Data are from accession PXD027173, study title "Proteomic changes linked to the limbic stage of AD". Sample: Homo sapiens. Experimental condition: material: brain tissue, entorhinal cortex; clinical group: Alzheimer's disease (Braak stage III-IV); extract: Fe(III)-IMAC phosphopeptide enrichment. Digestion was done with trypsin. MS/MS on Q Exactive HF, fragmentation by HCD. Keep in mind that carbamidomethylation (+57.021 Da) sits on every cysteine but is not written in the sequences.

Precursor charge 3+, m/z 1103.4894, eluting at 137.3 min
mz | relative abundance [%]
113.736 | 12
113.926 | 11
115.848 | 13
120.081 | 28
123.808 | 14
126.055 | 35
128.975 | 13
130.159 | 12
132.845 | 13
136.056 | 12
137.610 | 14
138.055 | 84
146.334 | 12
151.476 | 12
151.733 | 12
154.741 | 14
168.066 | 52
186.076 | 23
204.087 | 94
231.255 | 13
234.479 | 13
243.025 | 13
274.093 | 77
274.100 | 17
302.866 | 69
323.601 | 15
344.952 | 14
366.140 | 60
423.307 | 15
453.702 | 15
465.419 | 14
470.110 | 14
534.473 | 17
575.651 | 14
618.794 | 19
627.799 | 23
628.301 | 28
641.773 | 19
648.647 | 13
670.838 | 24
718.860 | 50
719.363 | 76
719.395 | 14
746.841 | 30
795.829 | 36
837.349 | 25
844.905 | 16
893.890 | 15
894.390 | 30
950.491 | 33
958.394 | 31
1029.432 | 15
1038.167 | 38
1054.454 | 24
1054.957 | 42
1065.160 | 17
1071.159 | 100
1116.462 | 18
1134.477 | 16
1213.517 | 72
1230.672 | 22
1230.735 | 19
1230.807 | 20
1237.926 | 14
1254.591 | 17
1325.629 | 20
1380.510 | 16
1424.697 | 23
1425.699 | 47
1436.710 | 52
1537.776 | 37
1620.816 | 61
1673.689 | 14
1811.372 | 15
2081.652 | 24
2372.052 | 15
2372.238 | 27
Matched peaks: 958.394 [y8], 1029.432 [y9 +A], 1116.462 [y10 +S], 1213.517 [y11 +P], 1380.510 [y12 +S(ph)], 795.829 [y14 2+ +PL], 1254.591 [b11], 627.799 [b11 2+], 1325.629 [b12 +A], 1424.697 [b13 +V], 1537.776 [b14 +L], 641.773 [y12-H3PO4 2+], 746.841 [y14-H3PO4 2+], 1673.689 [y15-H3PO4], 837.349 [y15-H3PO4 2+], 893.890 [y16-H3PO4 2+], 618.794 [b11-H2O 2+], 1620.816 [b15-H3PO4], 120.081 [imm F], 628.301 [b11 2+ iso1], 894.390 [y16-H3PO4 2+ iso1]
Candidate peptides:
1. RPEFFTFGGNTAVLT(ph)PLS(ph)PSASENCSAYK	0.90
Modifications: phosphorylation on T15 and phosphorylation on S18
Chemical formula: C140H212N36O51P2S
Precursor error: +5.0 ppm
Intensity explained: 27%
Protein match: Trafficking protein particle complex subunit 8 (TRAPPC8, Q9Y2L5)
Position in protein: 954-982
Organism: Homo sapiens
Measured neutral mass: 3307.446 Da